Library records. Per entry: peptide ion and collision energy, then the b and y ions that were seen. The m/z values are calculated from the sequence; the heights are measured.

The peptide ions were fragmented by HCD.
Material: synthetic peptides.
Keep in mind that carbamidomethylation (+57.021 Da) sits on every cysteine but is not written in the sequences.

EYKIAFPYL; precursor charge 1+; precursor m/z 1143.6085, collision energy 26
(392.218, 16%) (y3)
(421.208, 10%) (b3)
(534.292, 21%) (b4)
(539.286, 23%) (y4)
(605.329, 23%) (b5)
(752.398, 100%) (b6)
(1012.514, 8%) (b8)

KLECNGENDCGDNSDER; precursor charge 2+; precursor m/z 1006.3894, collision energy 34
(175.119, 22%) (y1)
(242.186, 7%) (b2)
(304.162, 100%) (y2)
(371.229, 13%) (b3)
(419.188, 5%) (y3)
(506.221, 10%) (y4)
(531.260, 5%) (b4)
(620.263, 47%) (y5)
(792.312, 21%) (y7)
(831.367, 4%) (b7)
(952.343, 55%) (y8)
(1060.436, 18%) (b9)
(1067.369, 17%) (y9)
(1181.412, 28%) (y10)
(1310.455, 5%) (y11)
(1367.476, 27%) (y12)
(1481.519, 14%) (y13)
(1641.550, 20%) (y14)
(1770.593, 6%) (y15)

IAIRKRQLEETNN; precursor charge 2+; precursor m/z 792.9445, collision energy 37
(133.061, 38%) (y1)
(185.128, 44%) (b2)
(247.104, 25%) (y2)
(554.851, 60%) (b9^2)
(619.372, 82%) (b10^2)
(726.918, 100%) (b12^2)
(1131.575, 28%) (y9)

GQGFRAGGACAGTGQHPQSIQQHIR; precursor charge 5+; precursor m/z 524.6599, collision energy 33
(175.119, 25%) (y1)
(186.087, 44%) (b2)
(243.109, 4%) (b3)
(277.164, 5%) (y4^2)
(288.203, 9%) (y2)
(369.540, 6%) (y9^3)
(401.701, 6%) (b9^2)
(425.262, 24%) (y3)
(476.920, 19%) (y12^3)
(510.603, 18%) (y13^3)
(529.610, 45%) (y14^3)
(546.278, 15%) (b5)
(553.320, 34%) (y4)
(553.807, 62%) (y9^2)
(617.315, 56%) (b6)
(622.336, 21%) (y10^2)
(681.379, 41%) (y5)
(714.876, 36%) (y12^2)
(765.400, 29%) (y13^2)
(793.911, 100%) (y14^2)
(802.395, 22%) (b9)
(829.430, 52%) (y15^2)
(881.495, 19%) (y7)
(909.445, 8%) (y16^2)
(962.426, 7%) (b10)
(1009.554, 6%) (y8)
(1106.607, 54%) (y9)

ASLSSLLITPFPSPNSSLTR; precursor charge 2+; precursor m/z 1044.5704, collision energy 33
(175.119, 6%) (y1)
(272.160, 3%) (b3)
(359.193, 4%) (b4)
(446.225, 5%) (b5)
(559.309, 8%) (b6)
(672.393, 11%) (b7)
(774.410, 4%) (y7)
(958.495, 20%) (y9)
(1105.564, 5%) (y10)
(1202.616, 100%) (y11)
(1303.664, 58%) (y12)
(1416.748, 37%) (y13)
(1529.832, 13%) (y14)

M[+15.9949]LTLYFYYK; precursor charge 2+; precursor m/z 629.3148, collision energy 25
(147.113, 8%) (y1)
(261.127, 58%) (b2)
(310.176, 13%) (y2)
(362.174, 16%) (b3)
(392.189, 1%) (y5^2)
(448.731, 1%) (y6^2)
(473.239, 14%) (y3)
(475.258, 3%) (b4)
(499.255, 1%) (y7^2)
(620.308, 64%) (y4)
(638.322, 3%) (b5)
(783.371, 34%) (y5)
(785.390, 1%) (b6)
(896.455, 37%) (y6)
(948.454, 2%) (b7)
(997.503, 100%) (y7)
(1110.587, 11%) (y8)

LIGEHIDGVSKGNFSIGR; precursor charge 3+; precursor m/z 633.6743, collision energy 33
(175.119, 26%) (y1)
(227.175, 18%) (b2)
(232.140, 19%) (y2)
(284.197, 8%) (b3)
(345.224, 8%) (y3)
(432.257, 22%) (y4)
(439.746, 12%) (y8^2)
(483.262, 16%) (y9^2)
(550.298, 13%) (b5)
(561.307, 11%) (y11^2)
(579.325, 22%) (y5)
(618.820, 22%) (y12^2)
(663.382, 6%) (b6)
(675.362, 26%) (y13^2)
(693.368, 17%) (y6)
(734.383, 10%) (b14^2)
(743.892, 39%) (y14^2)
(750.389, 94%) (y7)
(835.431, 12%) (b8)
(836.924, 100%) (y16^2)
(878.484, 11%) (y8)
(934.499, 17%) (b9)
(965.516, 36%) (y9)
(1121.606, 20%) (y11)
(1236.633, 28%) (y12)
(1349.717, 7%) (y13)

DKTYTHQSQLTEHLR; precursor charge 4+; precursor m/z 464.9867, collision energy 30
(173.092, 14%) (b3^2)
(175.119, 43%) (y1)
(213.135, 36%) (y3^2)
(244.129, 22%) (b2)
(288.203, 32%) (y2)
(328.180, 12%) (y5^2)
(416.886, 20%) (y10^3)
(425.262, 85%) (y3)
(437.706, 14%) (b7^2)
(450.569, 22%) (y11^3)
(492.267, 33%) (y8^2)
(504.923, 15%) (y12^3)
(538.606, 76%) (y13^3)
(545.252, 35%) (b9^2)
(554.305, 100%) (y4)
(556.296, 23%) (y9^2)
(601.794, 32%) (b10^2)
(609.288, 29%) (b5)
(624.826, 28%) (y10^2)
(655.352, 60%) (y5)
(675.350, 20%) (y11^2)
(768.436, 24%) (y6)